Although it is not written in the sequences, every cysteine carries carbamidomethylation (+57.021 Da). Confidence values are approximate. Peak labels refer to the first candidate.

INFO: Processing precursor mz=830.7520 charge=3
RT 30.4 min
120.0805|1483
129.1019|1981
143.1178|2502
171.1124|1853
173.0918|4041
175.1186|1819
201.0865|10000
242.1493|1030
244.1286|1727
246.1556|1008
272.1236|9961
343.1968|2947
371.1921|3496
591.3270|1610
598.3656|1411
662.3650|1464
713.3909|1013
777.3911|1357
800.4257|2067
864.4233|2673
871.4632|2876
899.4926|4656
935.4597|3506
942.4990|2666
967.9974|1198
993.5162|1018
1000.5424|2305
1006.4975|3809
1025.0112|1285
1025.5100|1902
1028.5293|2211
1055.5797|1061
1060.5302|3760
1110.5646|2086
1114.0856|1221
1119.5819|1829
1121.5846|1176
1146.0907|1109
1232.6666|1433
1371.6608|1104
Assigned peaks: 143.12 is internal AV-28; 171.11 is internal AV; 173.09 is a2; 175.12 is y1; 201.09 is b2; 242.15 is internal AVA; 244.13 is a3; 246.16 is y2; 272.12 is b3; 343.20 is a4; 371.19 is b4; 591.33 is y5; 598.37 is y6-64; 662.37 is y6; 713.39 is y7-64; 777.39 is y7; 800.43 is y8-64; 864.42 is y8; 871.46 is y9-64; 935.46 is y9; 942.50 is y10-64; 1006.50 is y10; 1025.01 is y19^2; 1025.51 is y19^2 13C; 1028.53 is y20-64^2; 1055.58 is y11-64; 1060.53 is y20^2; 1119.58 is y11; 1232.67 is y12; 1371.66 is b13
Best match: AEAVADDETLDKLIAASDAVM(+15.99)VAR
Assignment confidence: 0.99
PTMs: oxidation on M21 | Mass error: +0.9 ppm | Explained intensity: 81% | Bond coverage: 14 of 23 | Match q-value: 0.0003

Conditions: Metaproteomic analysis of biological traces recovered from historical garments to identify proteins from humans, microbes and other organisms. Thirteen textile samples were analysed. Conditions of this sample: material: biological traces on historical clothing; extract: SDS-PAGE single band, trypsin digest. The proteins had been digested by trypsin. Spectra from Orbitrap Astral.